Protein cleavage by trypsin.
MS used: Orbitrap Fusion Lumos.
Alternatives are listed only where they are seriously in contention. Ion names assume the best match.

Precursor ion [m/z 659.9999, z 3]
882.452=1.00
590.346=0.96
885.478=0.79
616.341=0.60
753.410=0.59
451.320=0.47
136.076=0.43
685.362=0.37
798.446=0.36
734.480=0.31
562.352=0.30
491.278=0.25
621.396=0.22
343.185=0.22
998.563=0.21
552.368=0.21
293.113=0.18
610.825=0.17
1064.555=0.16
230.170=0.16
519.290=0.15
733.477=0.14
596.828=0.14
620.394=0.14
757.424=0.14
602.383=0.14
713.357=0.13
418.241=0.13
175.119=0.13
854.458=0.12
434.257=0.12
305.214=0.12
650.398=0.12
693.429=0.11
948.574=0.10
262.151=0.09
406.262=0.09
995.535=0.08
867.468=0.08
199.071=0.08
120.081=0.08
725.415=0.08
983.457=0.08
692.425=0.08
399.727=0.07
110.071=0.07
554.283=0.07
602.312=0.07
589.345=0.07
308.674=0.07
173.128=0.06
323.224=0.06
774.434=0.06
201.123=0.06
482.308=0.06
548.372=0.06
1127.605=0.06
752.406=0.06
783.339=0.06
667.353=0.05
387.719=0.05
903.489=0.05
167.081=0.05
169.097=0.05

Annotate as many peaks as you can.
175.12 -> y1 +R; 262.15 -> y2 +S; 418.24 -> y4 +GV; 519.29 -> y5 +T; 616.34 -> y6 +P; 308.67 -> y6^2; 783.34 -> y7 +S[+79.9663]; 983.46 -> y9 +SL; 434.26 -> b1 +[+304.2071]-E; 491.28 -> b2 +G; 590.35 -> b3 +V; 753.41 -> b4 +Y; 882.45 -> b5 +E; 995.54 -> b6 +I; 685.36 -> y7-H3PO4; 343.19 -> y7-H3PO4^2; 798.45 -> y8-H3PO4; 399.73 -> y8-H3PO4^2; 885.48 -> y9-H3PO4; 998.56 -> y10-H3PO4; 1127.61 -> y11-H3PO4; 1064.56 -> b7-H2O; 406.26 -> a1; 562.35 -> a3; 725.42 -> a4; 854.46 -> a5; 173.13 -> IS-CO internal; 201.12 -> IS internal; 293.11 -> YE internal; 136.08 -> Imm-Y; 305.21 -> tag ion

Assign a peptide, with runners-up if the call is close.
[+304.2071]-EGVYEISLS[+79.9663]PTGVSR
Confidence: secure

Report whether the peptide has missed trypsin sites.
No missed sites.

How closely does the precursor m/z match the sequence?
With a calculated m/z of 660.0000, the error comes to -0.1 ppm.

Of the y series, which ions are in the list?
y1, y2, y4, y5, y6, y7 and y9.